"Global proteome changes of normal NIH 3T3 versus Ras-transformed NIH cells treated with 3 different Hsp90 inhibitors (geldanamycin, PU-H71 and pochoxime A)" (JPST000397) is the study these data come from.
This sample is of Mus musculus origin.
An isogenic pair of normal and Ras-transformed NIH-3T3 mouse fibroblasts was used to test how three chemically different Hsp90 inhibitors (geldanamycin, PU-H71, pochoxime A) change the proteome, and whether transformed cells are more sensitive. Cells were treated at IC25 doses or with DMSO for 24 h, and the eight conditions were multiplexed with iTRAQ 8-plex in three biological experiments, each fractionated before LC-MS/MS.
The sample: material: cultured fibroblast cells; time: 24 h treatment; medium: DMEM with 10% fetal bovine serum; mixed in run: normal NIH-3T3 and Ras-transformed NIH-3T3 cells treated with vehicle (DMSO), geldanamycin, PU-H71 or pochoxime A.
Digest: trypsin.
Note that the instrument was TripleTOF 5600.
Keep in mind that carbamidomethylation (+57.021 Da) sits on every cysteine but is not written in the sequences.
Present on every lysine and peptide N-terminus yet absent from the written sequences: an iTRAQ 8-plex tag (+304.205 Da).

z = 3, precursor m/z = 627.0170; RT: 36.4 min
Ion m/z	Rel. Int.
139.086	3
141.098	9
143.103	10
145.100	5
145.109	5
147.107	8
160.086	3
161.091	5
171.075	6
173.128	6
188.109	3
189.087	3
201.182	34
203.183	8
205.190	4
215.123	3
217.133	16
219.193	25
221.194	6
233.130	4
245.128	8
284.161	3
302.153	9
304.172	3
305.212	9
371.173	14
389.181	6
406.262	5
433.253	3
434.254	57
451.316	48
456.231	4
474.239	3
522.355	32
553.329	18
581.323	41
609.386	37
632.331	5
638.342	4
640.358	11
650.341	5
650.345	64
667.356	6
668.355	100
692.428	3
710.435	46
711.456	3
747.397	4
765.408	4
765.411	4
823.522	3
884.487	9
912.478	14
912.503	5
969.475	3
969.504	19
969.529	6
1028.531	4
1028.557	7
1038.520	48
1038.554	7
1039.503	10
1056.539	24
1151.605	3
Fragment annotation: 451.316 is y1 +K; 522.355 is y2 +A; 609.386 is y3 +S; 710.435 is y4 +T; 823.522 is y5 +I; 434.254 is b1 +E; 581.323 is b2 +F; 668.355 is b3 +S; 765.408 is b4 +P; 912.478 is b5 +F; 969.504 is b6 +G; 1056.539 is b7 +S; 692.428 is y4-H2O; 650.345 is b3-H2O; 747.397 is b4-H2O; 1038.520 is b7-H2O; 1151.605 is b8-H2O; 406.262 is a1; 553.329 is a2; 640.358 is a3; 884.487 is a5; 1028.531 is a7; 161.091 is internal TS-CO; 171.075 is internal TS-H2O; 189.087 is internal TS; 217.133 is internal PF-CO; 245.128 is internal PF; 389.181 is internal SPFG; 305.212 is cleaved tag
Best match: EFSPFGSITSAK
Confidence: 0.99
Other candidates: none close
Modified residues: only the fixed ones
Monoisotopic mass: 1878.0348 Da
Error: -3.0 ppm
Share of listed intensity explained: 73%
Bonds covered: 11 of 11
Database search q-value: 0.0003
From protein: Polyadenylate-binding protein (Pabpc4, Q6PHQ9)
Measured neutral mass: 1878.029 Da